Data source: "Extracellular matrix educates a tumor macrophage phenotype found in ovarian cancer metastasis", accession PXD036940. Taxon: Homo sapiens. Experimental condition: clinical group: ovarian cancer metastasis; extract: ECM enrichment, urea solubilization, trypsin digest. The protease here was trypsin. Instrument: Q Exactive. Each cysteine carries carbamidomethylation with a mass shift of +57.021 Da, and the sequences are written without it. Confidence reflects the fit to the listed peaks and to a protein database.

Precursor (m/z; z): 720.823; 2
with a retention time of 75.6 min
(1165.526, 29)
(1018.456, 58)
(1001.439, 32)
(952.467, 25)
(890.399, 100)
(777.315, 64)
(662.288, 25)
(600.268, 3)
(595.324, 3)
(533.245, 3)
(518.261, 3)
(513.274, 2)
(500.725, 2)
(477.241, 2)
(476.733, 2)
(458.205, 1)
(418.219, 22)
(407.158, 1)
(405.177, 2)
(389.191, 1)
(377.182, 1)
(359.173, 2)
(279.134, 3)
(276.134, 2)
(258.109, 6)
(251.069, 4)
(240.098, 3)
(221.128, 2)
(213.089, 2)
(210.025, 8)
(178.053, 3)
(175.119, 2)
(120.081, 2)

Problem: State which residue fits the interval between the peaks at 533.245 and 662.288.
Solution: A residue mass of 129.043, that of glutamate (E), matches the observed gap of 129.043.

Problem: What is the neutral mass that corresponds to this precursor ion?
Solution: With 1.00728 as the proton mass, (m/z − 1.00728) × 2 = 1439.631 Da.

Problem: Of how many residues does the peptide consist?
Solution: Residues: 12.

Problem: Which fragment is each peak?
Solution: 120.08 (imm. F), 175.12 (y(1)), 258.11 (b(3)-H2O), 276.13 (internal FQ), 359.17 (internal TFQ-H2O), 377.18 (internal TFQ), 405.18 (b(4)-H2O), 418.22 (y(3)), 500.73 (y(8)-H2O^2+), 533.25 (y(4)), 662.29 (y(5)), 777.32 (y(6)), 890.40 (y(7)), 1001.44 (y(8)-NH3), 1018.46 (y(8)), 1165.53 (y(9))

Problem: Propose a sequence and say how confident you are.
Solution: SSTFQIDEDGWR 0.99

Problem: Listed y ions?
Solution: y1, y3, y4, y5, y6, y7, y8 and y9.